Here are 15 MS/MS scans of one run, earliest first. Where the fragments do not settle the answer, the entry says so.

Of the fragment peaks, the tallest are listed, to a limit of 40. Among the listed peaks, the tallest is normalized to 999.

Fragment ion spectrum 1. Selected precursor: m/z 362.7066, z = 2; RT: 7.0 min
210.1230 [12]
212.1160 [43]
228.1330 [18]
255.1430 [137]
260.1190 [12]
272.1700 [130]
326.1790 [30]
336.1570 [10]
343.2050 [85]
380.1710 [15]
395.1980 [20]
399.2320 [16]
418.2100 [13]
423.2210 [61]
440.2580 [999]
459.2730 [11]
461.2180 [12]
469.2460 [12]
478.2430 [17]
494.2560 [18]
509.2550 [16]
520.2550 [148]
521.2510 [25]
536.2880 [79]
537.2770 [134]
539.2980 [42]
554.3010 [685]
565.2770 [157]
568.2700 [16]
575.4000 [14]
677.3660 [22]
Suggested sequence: GINPAPR [98%]
Calculated mass: 723.4028 Da
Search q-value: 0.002
Interpreted peaks:
internal IN: 228.1330
y2-NH3+: 255.1430
y2+: 272.1700
y3-NH3+: 326.1790
y3+: 343.2050
y4+: 440.2580
y5-NH3+: 537.2770
y5+: 554.3010

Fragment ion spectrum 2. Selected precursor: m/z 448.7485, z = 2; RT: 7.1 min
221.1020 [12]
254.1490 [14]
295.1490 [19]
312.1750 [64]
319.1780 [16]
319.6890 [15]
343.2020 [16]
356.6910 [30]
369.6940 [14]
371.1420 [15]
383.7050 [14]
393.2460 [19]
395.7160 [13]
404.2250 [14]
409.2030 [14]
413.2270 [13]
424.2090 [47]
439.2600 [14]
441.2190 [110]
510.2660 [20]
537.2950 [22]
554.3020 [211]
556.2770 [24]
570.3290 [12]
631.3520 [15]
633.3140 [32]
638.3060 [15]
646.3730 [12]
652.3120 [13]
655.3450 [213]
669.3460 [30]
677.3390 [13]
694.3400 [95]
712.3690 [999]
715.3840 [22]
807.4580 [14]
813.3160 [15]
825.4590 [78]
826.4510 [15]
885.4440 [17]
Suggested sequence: ALGTIEHR [99%]
Calculated mass: 895.4876 Da
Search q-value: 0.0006
Interpreted peaks:
y2-NH3+: 295.1490
y2+: 312.1750
y5-H2O++: 319.1780
b4+: 343.2020
y6++: 356.6910
y7-H2O++: 404.2250
y7++: 413.2270
y3+: 441.2190
y4+: 554.3020
y5+: 655.3450
y6+: 712.3690
y7-H2O+: 807.4580
y7+: 825.4590

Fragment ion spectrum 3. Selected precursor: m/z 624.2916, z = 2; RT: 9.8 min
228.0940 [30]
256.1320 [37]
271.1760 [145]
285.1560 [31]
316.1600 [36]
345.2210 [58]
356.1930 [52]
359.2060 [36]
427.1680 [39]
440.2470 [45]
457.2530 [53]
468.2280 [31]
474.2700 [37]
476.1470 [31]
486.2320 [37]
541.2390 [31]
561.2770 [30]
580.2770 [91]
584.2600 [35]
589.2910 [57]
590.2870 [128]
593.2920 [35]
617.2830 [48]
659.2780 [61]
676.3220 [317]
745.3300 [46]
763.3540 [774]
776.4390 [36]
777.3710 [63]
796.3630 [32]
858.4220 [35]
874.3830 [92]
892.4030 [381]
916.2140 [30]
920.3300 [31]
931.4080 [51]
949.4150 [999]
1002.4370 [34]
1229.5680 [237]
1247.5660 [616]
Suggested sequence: AGGLGESSDEVAR [99%]
Calculated mass: 1246.5790 Da
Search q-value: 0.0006
Protein's organism: Caulobacter vibrioides
Interpreted peaks:
internal GGLG: 285.1560
y3+: 345.2210
b5+: 356.1930
y4+: 474.2700
y5+: 589.2910
y6+: 676.3220
y7-H2O+: 745.3300
y7+: 763.3540
y8-H2O+: 874.3830
y8+: 892.4030
y9-H2O+: 931.4080
y9+: 949.4150
b11+: 1002.4370

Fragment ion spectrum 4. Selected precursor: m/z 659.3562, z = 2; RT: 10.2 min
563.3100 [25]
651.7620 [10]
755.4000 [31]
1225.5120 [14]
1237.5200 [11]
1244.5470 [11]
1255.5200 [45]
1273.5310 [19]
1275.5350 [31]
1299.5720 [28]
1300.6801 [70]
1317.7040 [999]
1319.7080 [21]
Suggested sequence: REILQDSTVTR [55%]
Interpreted peaks:
y5+: 563.3100
b6+: 755.4000
parent+: 1317.7040

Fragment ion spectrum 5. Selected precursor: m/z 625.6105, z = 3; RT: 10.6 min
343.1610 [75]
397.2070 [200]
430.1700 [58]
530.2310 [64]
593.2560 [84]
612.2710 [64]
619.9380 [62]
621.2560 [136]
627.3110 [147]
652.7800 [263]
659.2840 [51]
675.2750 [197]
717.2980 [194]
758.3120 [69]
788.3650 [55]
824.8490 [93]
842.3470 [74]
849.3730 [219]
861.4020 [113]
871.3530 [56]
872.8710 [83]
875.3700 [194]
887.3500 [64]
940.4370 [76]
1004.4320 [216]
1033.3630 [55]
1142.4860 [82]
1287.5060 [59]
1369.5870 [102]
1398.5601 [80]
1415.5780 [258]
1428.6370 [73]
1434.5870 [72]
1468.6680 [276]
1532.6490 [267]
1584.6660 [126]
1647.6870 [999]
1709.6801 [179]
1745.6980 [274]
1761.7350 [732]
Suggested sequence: LNDVEYHESIDEM[Oxidation]KH [98%]
Calculated mass: 1873.8152 Da
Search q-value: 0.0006
Interpreted peaks:
b3+: 343.1610
internal EYH: 430.1700
parent-NH3+++: 619.9380
y10++: 652.7800
y5+: 675.2750
y11++: 717.2980
y6+: 788.3650
y8-CH4SO+: 940.4370
y8+: 1004.4320
y11-H2O+: 1415.5780
y12-CH4SO+: 1468.6680
y12+: 1532.6490
y13+: 1647.6870
y14+: 1761.7350

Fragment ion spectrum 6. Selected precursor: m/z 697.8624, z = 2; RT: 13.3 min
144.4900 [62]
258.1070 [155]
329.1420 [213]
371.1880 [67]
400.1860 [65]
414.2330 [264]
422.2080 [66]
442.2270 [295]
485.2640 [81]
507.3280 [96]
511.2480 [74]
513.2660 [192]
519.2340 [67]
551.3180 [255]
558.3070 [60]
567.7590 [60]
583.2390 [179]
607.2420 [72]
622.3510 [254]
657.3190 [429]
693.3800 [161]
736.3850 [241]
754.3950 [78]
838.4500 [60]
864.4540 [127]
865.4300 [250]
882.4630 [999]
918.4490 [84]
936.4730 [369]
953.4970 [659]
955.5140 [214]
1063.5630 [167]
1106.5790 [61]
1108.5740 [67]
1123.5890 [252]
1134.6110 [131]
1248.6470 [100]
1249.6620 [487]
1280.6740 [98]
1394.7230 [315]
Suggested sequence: AAEGIAPKPLDANQ [99%]
Calculated mass: 1393.7201 Da
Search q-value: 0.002
Interpreted peaks:
internal AEG: 258.1070
b4+: 329.1420
internal AEGI: 371.1880
a5+: 414.2330
b5+: 442.2270
internal PLDAN: 511.2480
b6+: 513.2660
internal PKPLD: 551.3180
internal PKPLDA: 622.3510
y6+: 657.3190
y8-H2O+: 864.4540
y8-NH3+: 865.4300
y8+: 882.4630
y9-NH3+: 936.4730
y9+: 953.4970
b11+: 1063.5630
y11-NH3+: 1106.5790
y11+: 1123.5890
b12+: 1134.6110
b13+: 1248.6470
parent+: 1394.7230

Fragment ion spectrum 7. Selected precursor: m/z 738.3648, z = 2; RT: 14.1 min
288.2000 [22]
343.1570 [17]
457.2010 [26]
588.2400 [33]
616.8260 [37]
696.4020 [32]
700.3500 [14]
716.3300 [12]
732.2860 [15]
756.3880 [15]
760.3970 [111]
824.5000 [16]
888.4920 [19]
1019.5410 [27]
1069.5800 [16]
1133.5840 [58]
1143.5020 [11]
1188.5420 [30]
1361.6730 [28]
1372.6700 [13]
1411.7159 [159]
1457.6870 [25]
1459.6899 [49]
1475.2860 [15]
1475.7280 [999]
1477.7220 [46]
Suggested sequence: NEVNMKPIM[Oxidation]DLR [99%]
Calculated mass: 1474.7272 Da
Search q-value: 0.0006
Interpreted peaks:
y2+: 288.2000
b3+: 343.1570
b4+: 457.2010
b5+: 588.2400
y10++: 616.8260
y6-CH4SO+: 696.4020
b6+: 716.3300
y6+: 760.3970
y7+: 888.4920
y8+: 1019.5410
y9-CH4SO+: 1069.5800
y9+: 1133.5840
b10+: 1188.5420
y11+: 1361.6730
parent+: 1475.7280

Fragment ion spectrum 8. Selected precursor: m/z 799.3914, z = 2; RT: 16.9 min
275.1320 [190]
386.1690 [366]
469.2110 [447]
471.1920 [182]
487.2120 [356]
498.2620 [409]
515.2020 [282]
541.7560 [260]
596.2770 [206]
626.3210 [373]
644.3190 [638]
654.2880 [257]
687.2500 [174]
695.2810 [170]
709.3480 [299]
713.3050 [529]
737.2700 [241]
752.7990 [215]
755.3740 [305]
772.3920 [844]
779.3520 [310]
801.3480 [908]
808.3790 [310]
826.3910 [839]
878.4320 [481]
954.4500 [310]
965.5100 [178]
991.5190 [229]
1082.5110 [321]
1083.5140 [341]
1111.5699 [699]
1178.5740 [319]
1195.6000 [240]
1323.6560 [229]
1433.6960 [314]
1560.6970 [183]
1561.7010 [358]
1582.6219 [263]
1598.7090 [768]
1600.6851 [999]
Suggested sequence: QAADTPEIQQLQQQ [99%]
Calculated mass: 1596.7744 Da
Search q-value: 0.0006
Interpreted peaks:
y2+: 275.1320
b4+: 386.1690
b5-H2O+: 469.2110
b5+: 487.2120
y4-H2O+: 498.2620
b7+: 713.3050
y6-NH3+: 755.3740
y6+: 772.3920
b8-H2O+: 808.3790
b8+: 826.3910
b9+: 954.4500
b10+: 1082.5110
b10+ 13C: 1083.5140
y9+: 1111.5699
b11-NH3+: 1178.5740
b11+: 1195.6000
b12+: 1323.6560
b13-H2O+: 1433.6960

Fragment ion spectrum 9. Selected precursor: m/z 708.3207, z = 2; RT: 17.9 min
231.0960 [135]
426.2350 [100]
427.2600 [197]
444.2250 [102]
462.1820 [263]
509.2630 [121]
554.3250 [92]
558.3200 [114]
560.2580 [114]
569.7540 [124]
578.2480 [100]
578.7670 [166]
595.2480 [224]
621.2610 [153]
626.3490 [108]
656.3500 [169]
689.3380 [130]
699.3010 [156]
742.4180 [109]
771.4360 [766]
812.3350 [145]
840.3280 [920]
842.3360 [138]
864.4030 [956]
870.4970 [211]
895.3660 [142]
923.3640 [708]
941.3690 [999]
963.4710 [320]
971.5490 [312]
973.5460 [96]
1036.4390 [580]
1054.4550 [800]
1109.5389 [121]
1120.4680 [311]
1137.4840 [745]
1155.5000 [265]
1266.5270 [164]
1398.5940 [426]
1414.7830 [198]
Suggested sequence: HAEQENMTLTEL [80%]
Interpreted peaks:
internal TE: 231.0960
b8-H2O++: 462.1820
y5-H2O+: 558.3200
b10++: 578.2480
b5+: 595.2480
y6-H2O+: 689.3380
a7+: 812.3350
b7+: 840.3280
b8-H2O+: 923.3640
b8+: 941.3690
b9-H2O+: 1036.4390
b9+: 1054.4550
b10-H2O+: 1137.4840
b10+: 1155.5000
b11-H2O+: 1266.5270

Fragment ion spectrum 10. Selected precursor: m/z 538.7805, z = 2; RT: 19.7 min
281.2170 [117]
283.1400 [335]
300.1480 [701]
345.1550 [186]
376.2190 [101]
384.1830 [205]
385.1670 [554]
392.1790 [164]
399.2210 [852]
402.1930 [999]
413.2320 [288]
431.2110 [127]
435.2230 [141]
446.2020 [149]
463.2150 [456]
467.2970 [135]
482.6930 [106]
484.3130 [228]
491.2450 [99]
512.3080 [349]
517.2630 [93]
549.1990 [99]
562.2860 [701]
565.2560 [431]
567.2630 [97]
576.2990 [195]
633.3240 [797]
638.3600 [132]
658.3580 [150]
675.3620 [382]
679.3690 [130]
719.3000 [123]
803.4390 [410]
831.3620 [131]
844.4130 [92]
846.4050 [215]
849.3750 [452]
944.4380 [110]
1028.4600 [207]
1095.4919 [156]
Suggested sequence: VIADIYPGQT [70%]
Interpreted peaks:
y4-H2O+: 384.1830
y4-NH3+: 385.1670
internal DIY: 392.1790
b4+: 399.2210
y4+: 402.1930
internal IADI: 413.2320
internal YPGQ: 446.2020
internal ADIY: 463.2150
b5+: 512.3080
y5+: 565.2560
b6+: 675.3620
y8-H2O+: 846.4050

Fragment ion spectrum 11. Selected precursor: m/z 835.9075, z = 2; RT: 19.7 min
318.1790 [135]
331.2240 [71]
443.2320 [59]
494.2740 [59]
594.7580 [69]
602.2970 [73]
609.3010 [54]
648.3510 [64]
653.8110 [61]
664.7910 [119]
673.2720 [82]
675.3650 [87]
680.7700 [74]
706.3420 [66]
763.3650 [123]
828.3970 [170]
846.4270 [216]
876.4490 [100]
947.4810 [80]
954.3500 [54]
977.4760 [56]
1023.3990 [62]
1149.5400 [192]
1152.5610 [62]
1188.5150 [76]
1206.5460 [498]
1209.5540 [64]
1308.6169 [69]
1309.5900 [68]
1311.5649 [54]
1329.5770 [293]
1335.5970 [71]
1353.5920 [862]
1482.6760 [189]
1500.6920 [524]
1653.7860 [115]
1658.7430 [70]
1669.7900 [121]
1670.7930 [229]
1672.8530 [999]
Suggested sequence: GIFFGSDTGNTENIAK [90%]
Calculated mass: 1669.7948 Da
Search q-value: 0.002
Interpreted peaks:
b3+: 318.1790
b6+: 609.3010
y6+: 675.3650
y8+: 846.4270
y9+: 947.4810
y11+: 1149.5400
y12+: 1206.5460
y13-H2O+: 1335.5970
y14-H2O+: 1482.6760
y14+: 1500.6920
parent+: 1670.7930

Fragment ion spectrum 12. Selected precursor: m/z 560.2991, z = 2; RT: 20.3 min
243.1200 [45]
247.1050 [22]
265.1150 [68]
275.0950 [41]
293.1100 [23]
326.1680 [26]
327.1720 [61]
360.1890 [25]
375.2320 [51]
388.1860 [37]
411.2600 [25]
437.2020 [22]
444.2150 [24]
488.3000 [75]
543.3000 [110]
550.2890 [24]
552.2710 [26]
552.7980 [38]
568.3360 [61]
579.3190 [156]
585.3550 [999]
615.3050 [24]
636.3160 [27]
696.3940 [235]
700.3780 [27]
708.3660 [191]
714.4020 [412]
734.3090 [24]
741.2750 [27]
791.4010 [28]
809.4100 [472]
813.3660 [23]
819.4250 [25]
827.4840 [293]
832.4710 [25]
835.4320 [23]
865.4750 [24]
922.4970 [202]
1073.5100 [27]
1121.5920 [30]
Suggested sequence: EYLEPLDLK [99%]
Calculated mass: 1118.5859 Da
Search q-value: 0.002
Interpreted peaks:
a2+: 265.1150
b2-H2O+: 275.0950
b2+: 293.1100
internal PLD: 326.1680
b3-H2O+: 388.1860
y4+: 488.3000
y5-NH3+: 568.3360
y5+: 585.3550
y6-H2O+: 696.3940
y6+: 714.4020
y7+: 827.4840

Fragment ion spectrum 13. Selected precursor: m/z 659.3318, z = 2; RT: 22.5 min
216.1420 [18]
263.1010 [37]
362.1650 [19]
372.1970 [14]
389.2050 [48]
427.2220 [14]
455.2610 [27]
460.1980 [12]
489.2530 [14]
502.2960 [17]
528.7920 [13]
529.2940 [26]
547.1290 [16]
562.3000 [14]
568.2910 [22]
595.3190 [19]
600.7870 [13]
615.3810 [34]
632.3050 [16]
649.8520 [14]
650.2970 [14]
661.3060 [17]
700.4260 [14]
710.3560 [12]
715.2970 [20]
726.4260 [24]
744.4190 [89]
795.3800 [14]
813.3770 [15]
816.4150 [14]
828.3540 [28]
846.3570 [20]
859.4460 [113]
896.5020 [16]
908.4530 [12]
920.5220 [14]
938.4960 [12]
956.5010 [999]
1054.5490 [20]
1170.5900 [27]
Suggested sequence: FDVPDELIVDR [99%]
Calculated mass: 1316.6612 Da
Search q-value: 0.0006
Interpreted peaks:
b2+: 263.1010
b3+: 362.1650
y4+: 502.2960
internal PDELI: 568.2910
y5+: 615.3810
y6+: 744.4190
y7+: 859.4460
y8-H2O+: 938.4960
y8+: 956.5010
y10+: 1170.5900

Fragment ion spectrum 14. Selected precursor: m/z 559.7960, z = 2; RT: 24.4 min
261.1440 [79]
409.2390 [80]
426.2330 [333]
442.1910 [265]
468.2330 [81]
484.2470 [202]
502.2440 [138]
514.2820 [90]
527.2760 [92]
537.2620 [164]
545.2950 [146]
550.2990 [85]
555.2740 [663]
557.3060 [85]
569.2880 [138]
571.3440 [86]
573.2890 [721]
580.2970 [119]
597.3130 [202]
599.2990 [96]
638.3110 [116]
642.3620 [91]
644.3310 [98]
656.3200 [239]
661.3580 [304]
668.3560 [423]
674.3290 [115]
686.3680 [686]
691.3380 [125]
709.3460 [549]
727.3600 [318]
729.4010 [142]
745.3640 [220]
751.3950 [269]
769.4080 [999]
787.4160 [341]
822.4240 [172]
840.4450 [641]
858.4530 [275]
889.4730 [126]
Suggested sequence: TAIESALTALE [99%]
Calculated mass: 1117.5867 Da
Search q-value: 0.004
Interpreted peaks:
y2+: 261.1440
b5+: 502.2440
b6-H2O+: 555.2740
b6+: 573.2890
b7-H2O+: 668.3560
b7+: 686.3680
b8-H2O+: 769.4080
b8+: 787.4160
b9-H2O+: 840.4450
b9+: 858.4530

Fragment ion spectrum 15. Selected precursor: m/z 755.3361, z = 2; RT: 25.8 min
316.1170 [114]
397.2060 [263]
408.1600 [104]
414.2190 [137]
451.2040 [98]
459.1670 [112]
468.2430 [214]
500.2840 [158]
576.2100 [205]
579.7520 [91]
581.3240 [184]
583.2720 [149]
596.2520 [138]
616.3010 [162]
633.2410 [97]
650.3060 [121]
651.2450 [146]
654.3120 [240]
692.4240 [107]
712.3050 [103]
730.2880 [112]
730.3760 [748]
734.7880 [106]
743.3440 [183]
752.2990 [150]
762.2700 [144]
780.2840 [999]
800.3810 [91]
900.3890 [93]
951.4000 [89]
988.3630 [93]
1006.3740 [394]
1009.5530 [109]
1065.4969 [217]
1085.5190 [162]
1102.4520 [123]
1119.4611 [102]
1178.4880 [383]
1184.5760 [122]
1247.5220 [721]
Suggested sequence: EFMDAGEPEIGAIM [90%]
Calculated mass: 1508.6527 Da
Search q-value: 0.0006
Interpreted peaks:
internal PEIG: 397.2060
b3+: 408.1600
internal PEIGA: 468.2430
b5-H2O+: 576.2100
internal PEIGAI: 581.3240
b6-H2O+: 633.2410
b6+: 651.2450
y7+: 730.3760
b7-H2O+: 762.2700
b7+: 780.2840
b9-H2O+: 988.3630
b9+: 1006.3740
b10+: 1119.4611
b12+: 1247.5220

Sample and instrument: Protein digestion was performed with trypsin. The spectra were recorded on timsTOF Pro.